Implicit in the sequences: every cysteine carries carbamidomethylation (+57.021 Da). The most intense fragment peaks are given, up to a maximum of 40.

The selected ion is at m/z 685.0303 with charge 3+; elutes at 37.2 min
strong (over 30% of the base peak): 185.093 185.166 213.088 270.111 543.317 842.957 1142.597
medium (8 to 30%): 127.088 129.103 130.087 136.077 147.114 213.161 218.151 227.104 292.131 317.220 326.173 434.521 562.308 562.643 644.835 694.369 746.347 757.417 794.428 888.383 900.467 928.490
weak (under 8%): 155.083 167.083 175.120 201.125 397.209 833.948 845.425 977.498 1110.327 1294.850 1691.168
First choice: VGPDPSLVYRPDVDPEVAK
Chance of being right: 0.99
Modifications: none; Chemical formula: C92H145N23O30; Error: +7.9 ppm; Share of listed intensity explained: 78%; Backbone bonds with an ion: 12 of 18; From protein: Inositol oxygenase (MIOX, Q9UGB7); Residues: 5-23; Organism: Homo sapiens; Order taken from the database: G2-P3, S6-L7, R10-D12, V13-D14, P15-E16
Annotated peaks:
* 543.317 = y5
* 842.957 = y15++
* 213.088 = int(PD)
* 185.166 = int(LV-CO)
* 270.111 = int(GPD)
* 185.093 = int(PS)
* 794.428 = y14++
* 129.103 = a2
* 136.077 = immonium Y
* 928.490 = b9
* 694.369 = y12++
* 317.220 = y3
* 213.161 = int(LV)
* 326.173 = int(PEV)
* 227.104 = int(PE)
* 900.467 = y16++
* 218.151 = y2
* 127.088 = int(GP-CO)
* 757.417 = y7
* 130.087 = y1-NH3
* 147.114 = y1
* 644.835 = y11++
* 201.125 = y2-NH3
* 397.209 = int(PEVA)
* 155.083 = int(GP)
* 977.498 = y18++
* 833.948 = y15-H2O++
* 167.083 = int(PS-H2O)

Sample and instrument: Organism(s): Homo sapiens. Tandem mass spectra were obtained by HCD.